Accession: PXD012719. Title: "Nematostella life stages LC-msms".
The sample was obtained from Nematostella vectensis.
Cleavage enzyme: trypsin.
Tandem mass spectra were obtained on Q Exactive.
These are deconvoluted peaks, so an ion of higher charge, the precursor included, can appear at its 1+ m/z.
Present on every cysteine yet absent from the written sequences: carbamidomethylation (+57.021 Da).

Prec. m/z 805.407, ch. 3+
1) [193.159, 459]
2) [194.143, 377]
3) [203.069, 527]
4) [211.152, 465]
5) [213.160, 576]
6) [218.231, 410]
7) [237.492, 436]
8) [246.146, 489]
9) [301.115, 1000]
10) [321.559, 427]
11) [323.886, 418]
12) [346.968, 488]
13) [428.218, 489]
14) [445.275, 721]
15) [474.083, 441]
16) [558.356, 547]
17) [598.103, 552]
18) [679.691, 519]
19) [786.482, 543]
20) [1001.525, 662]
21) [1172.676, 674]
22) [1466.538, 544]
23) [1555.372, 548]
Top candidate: (-17.03)-QTSCELQAGAAAACLLDLIIQGK
ID confidence: 0.60
Lower-ranked matches: n/a
Precursor neutral mass: 2413.199 Da
Labelled peaks:
ion	m/z
y4	445.275
y5 +I	558.356
y7 +DL	786.482
y10 +CLL	1172.676